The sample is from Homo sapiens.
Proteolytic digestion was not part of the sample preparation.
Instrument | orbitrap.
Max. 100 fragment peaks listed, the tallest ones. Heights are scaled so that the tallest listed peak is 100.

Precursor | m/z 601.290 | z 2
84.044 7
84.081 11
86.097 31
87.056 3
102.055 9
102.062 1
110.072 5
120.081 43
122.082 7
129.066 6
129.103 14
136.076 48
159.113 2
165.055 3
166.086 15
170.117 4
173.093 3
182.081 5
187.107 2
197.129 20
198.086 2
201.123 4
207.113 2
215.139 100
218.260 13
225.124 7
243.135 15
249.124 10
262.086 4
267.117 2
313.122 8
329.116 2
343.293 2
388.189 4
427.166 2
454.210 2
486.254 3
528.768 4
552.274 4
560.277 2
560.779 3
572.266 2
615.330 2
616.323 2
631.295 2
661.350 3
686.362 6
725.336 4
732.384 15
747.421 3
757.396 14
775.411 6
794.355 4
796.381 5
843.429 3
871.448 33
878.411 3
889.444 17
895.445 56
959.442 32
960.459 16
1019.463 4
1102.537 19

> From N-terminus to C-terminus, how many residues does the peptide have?
10 amino acid residues.

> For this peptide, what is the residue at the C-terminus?
F (phenylalanine).

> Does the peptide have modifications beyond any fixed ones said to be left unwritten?
Yes. To be listed: oxidation on M9.

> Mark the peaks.
y1 +F: 166.086
y2 +M[Oxidation]: 313.122
y3 +N: 427.166
y6 +RAA: 725.336
y7 +A: 796.381
y8 +Y: 959.442
b2 +EI: 243.135
b7: 775.411
b8 +N: 889.444
y2-64: 249.124
y7-64: 732.384
y8-64: 895.445
b2-18: 225.124
b3-18: 388.189
b5-18: 615.330
b6-18: 686.362
b7-18: 757.396
b8-18: 871.448
b9-17: 1019.463
a1: 102.055
a2: 215.139
a7: 747.421
internal-NM[Oxidation]: 262.086
imm E-18: 84.044
imm L/I: 86.097
imm N: 87.056
imm F: 120.081
imm Y: 136.076

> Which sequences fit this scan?
1. EIYARAANM[Oxidation]F [high]

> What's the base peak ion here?
The annotation at m/z 215.139 is a2, which stands for the first 2 residues (EI), charge 1+, minus CO.